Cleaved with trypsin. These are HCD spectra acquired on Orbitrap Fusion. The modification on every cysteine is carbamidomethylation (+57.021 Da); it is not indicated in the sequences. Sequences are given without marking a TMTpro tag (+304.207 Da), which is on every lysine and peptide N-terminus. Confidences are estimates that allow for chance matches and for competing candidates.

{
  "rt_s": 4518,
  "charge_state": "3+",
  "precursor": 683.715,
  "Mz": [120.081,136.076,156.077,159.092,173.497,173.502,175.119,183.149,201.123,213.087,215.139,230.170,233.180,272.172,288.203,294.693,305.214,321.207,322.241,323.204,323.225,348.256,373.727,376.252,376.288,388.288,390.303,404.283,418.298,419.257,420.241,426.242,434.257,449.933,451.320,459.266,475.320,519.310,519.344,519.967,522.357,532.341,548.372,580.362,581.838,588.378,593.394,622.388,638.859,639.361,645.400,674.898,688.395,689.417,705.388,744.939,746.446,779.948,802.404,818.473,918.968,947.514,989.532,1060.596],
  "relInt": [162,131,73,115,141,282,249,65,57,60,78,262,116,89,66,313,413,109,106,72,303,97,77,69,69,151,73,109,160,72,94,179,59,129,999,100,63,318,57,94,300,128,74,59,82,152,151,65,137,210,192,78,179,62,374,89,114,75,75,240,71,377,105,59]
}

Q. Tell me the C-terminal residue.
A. K, lysine.

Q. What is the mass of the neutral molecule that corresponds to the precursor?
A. By the relation M = (m/z − 1.00728) × 3, M is 2048.123 Da.

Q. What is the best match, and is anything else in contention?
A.
- VDWLELNETGHK, 99%

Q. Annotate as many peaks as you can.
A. 451.320: y1+, 588.378: y2+, 294.693: y2++, 645.400: y3+, 323.204: y3++, 746.446: y4+, 373.727: y4++, 989.532: y6+, 404.283: b1+, 519.310: b2+, 705.388: b3+, 818.473: b4+, 947.514: b5+, 1060.596: b6+, 376.288: a1+, 159.092: imm(W), 305.214: intact tag

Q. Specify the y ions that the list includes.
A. y1, y2, y3, y4 and y6.

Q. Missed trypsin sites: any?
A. Missed sites: 0.

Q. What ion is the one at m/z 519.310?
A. At m/z 519.310: b2+, corresponding to the first 2 residues (VD), charge 1+.

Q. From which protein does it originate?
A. Intraflagellar transport protein 172 homolog (Ift172, Q9JKU3), residues 488 to 499.